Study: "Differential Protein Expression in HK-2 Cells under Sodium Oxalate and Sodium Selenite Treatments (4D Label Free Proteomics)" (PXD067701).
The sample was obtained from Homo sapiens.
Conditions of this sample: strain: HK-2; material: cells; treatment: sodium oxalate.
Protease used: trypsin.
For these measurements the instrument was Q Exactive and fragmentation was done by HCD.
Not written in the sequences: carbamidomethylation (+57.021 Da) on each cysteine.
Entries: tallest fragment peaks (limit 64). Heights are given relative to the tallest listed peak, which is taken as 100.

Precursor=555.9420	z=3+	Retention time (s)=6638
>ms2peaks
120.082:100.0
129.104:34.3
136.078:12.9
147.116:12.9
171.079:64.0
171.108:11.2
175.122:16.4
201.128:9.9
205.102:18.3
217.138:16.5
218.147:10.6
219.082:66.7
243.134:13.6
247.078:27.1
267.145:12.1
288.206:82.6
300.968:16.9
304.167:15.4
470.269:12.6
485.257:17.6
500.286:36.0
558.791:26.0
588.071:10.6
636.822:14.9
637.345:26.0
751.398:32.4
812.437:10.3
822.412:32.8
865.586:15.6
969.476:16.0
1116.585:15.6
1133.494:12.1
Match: DMFGVFFANHPDLR (confident, 99%)
Theoretical neutral mass: 1664.7769 Da
Precursor mass error: +16.3 ppm
Cleavages seen: 10 of 13
Protein match: NADH dehydrogenase [ubiquinone] iron-sulfur protein 3, mitochondrial (NDUFS3, O75489)
Protein positions: 172-185
Organism: Homo sapiens
Measured neutral mass: 1664.804 Da
Specificity: one end was not made by the enzyme
Stretches of unproven order: D1-M2, G4-V5, P11-D12
Peak annotations: {"immonium F": 120.082, "y1": 175.122, "a2": 219.082, "b2": 247.078, "y2": 288.206, "internal FGV": 304.167, "y8^2+": 485.257, "y4": 500.286, "y9^2+": 558.791, "y11^2+": 636.822, "y5": 637.345, "y6": 751.398, "y7": 822.412, "y8": 969.476, "y9": 1116.585}